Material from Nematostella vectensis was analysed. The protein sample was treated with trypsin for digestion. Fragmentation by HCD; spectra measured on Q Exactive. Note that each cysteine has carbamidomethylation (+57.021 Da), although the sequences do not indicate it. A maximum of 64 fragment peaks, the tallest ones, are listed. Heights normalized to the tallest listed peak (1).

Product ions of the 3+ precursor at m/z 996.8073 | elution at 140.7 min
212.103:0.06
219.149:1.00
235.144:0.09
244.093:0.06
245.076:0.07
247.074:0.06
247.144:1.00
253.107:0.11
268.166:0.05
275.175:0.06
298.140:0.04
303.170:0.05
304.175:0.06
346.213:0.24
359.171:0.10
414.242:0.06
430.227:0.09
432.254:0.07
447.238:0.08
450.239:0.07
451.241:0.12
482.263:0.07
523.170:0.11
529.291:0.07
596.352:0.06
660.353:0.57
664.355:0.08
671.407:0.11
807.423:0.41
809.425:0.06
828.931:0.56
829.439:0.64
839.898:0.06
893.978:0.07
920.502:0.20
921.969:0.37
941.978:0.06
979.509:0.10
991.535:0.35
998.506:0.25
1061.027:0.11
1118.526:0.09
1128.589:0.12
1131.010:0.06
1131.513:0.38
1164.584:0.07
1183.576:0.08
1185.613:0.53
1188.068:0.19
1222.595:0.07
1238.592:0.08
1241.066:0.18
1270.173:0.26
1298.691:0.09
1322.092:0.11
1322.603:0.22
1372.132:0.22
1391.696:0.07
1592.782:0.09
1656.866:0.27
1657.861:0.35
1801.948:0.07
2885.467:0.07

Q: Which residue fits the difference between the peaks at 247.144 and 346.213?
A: Observed 99.069, residue mass 99.068, matched to valine (V).

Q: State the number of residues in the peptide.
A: A total of 26 residues.

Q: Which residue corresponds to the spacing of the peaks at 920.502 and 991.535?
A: Observed difference: 71.033. Matching residue: alanine (A). Residue mass: 71.037.

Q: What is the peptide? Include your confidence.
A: FVVYDEDMFGEPNFIGHAIFPMGSLR
Match probability: 99%
Competing matches: none

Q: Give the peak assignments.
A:
212.10	internal PN
219.15	a2+
245.08	internal DE
247.07	internal DM
247.14	b2+
346.21	b3+
359.17	internal PNF
414.24	y4-H2O+
432.25	y4+
523.17	internal YDED
660.35	y6+
807.42	y7+
828.93	y15++
829.44	y15++ isotope
920.50	y8+
921.97	y17++
991.54	y9+
1061.03	y19++
1118.53	y20++
1128.59	y10+
1185.61	y11+
1298.69	y12+
1322.09	y23++
1322.60	y23++ isotope
1656.87	y15+
1657.86	y15+ isotope

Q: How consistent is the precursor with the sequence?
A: Since the calculated m/z is 996.8068, the error works out to +0.5 ppm.

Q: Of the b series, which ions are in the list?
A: b2 and b3.

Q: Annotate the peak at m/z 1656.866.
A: The ion at m/z 1656.866 is y15+, corresponding to the last 15 residues (PNFIGHAIFPMGSLR), charge 1+.